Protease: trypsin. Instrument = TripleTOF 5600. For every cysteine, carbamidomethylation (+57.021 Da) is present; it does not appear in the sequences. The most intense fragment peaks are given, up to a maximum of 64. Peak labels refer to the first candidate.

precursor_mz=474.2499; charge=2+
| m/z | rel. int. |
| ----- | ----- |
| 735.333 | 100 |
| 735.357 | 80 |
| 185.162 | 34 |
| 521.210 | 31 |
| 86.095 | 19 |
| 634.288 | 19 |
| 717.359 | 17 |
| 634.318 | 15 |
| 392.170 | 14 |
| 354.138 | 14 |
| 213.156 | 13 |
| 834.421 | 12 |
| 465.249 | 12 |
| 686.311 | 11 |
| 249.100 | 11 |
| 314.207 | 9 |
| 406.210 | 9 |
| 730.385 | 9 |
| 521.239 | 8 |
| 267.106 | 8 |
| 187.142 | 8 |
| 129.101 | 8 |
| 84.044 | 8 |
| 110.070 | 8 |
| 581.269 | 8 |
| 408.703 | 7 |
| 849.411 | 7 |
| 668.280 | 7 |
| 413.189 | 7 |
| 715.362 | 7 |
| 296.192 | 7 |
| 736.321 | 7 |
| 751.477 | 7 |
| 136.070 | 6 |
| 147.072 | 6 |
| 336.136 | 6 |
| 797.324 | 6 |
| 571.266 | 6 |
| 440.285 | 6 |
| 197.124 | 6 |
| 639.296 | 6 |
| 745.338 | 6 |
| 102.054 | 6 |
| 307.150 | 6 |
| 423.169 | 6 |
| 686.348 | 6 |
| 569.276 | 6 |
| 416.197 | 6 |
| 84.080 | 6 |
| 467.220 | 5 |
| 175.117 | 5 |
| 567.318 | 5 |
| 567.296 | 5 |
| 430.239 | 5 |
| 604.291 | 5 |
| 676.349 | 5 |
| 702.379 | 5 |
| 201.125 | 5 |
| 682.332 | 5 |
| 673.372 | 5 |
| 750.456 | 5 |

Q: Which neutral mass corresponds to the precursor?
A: That works out to 946.485 Da: (m/z − 1.00728) × 2.

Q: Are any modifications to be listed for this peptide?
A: No.

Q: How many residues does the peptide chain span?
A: It contains 8 residues.

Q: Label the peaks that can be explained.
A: E-H2O immonium at 84.044; L/I immonium at 86.095; E immonium at 102.054; y1 at 175.117; a2 at 185.162; b2 at 213.156; b3-H2O at 296.192; b3 at 314.207; y3 at 392.170; y7-H2O++ at 408.703; p-H2O++ at 465.249; y4 at 521.210; y5 at 634.288; y6 at 735.357; y7 at 834.421

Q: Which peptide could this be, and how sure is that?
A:
#1 LVTIECGR 99%

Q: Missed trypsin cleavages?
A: There are none.

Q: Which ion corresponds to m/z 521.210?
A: The signal at m/z 521.210 corresponds to y4, namely the last 4 residues (ECGR), charge 1+.

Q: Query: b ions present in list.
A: b2 and b3.

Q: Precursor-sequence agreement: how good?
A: Taking 474.2526 as the calculated m/z, the error equals -5.6 ppm.